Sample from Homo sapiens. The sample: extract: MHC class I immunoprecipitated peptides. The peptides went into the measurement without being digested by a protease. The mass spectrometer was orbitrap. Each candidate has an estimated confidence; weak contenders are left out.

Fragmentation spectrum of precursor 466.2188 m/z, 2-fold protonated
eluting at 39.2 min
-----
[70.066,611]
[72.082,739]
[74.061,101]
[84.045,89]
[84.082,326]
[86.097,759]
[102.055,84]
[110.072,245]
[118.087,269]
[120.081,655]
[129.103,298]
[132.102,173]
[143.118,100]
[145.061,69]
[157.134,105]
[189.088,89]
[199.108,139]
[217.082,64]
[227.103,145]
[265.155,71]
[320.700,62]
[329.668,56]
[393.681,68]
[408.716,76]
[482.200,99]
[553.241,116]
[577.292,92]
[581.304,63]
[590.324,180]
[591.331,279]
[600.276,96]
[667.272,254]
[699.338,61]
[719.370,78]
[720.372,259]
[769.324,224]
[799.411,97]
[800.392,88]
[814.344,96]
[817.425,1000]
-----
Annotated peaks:
y1 +V: 118.09
y2 +F: 265.16
y6^2: 329.67
b2 +SE: 217.08
b5 +GHA: 482.20
b6 +A: 553.24
b7 +N: 667.27
b8 +F: 814.34
a2: 189.09
imm V: 72.08
imm E-H2O: 84.05
imm E: 102.06
imm H: 110.07
imm F: 120.08
First choice: SEGHAANFV (0.99)
Modifications: none
Elemental formula: C40H58N12O14
Calculated mass: 930.4195 Da
Mass error: +3.8 ppm
Protein's organism: Homo sapiens
Observed mass: 930.423 Da
Residues the ladder does not order: S1-E2, H4-A5